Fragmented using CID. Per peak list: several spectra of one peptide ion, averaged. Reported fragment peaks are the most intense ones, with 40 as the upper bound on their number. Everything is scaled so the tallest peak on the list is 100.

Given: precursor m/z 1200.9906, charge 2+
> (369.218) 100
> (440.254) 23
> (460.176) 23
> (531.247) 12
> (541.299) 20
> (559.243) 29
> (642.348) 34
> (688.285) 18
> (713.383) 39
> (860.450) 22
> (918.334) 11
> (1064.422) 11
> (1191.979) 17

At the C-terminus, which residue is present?
R (arginine).

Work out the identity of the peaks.
369.218 (y3+), 440.254 (y4+), 460.176 (b4+), 531.247 (a5+), 541.299 (y5+), 559.243 (b5+), 642.348 (y6+), 688.285 (b6+), 713.383 (y7+), 860.450 (y8+), 918.334 (b8+), 1064.422 (y19++)

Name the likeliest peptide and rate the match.
  SWADVEDDDDDDYFATTAPPR (high, 99%)

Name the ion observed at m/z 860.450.
That's y8+ at m/z 860.450, in other words the last 8 residues (FATTAPPR), charge 1+.

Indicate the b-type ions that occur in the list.
b4, b5, b6 and b8.

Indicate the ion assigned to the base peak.
m/z 369.218 corresponds to y3+, i.e. the last 3 residues (PPR), charge 1+.

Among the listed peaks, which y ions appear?
y3, y4, y5, y6, y7, y8 and y19.